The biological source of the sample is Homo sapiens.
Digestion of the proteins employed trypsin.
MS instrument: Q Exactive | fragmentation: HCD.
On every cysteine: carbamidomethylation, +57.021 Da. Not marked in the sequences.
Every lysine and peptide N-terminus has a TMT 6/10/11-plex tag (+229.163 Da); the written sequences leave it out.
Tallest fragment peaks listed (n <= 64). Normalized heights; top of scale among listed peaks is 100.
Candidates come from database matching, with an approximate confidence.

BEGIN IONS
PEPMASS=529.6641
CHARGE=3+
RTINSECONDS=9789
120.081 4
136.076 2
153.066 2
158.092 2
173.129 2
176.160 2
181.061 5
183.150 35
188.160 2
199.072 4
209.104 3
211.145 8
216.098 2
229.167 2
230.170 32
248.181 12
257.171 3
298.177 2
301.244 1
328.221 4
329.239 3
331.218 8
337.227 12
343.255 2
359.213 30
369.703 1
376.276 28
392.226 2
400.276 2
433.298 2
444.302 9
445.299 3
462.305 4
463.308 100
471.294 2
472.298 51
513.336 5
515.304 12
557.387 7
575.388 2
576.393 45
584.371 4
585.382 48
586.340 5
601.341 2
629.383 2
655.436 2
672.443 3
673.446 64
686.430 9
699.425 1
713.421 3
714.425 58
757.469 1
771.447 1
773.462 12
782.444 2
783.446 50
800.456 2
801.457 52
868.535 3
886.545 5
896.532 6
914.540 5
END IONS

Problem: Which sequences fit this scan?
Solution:
#1 ELLESLPLSK - 0.99

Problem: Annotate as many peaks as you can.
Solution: 376.28 y1, 463.31 y2, 576.39 y3, 673.45 y4, 337.23 y4(2+), 359.21 b1, 472.30 b2, 585.38 b3, 714.43 b4, 801.46 b5, 914.54 b6, 445.30 y2-H2O, 655.44 y4-H2O, 328.22 y4-H2O(2+), 783.45 b5-H2O, 896.53 b6-H2O, 331.22 a1, 444.30 a2, 557.39 a3, 686.43 a4, 773.46 a5, 886.55 a6, 183.15 int(LP-CO), 211.15 int(LP), 298.18 int(SLP), 230.17 intact tag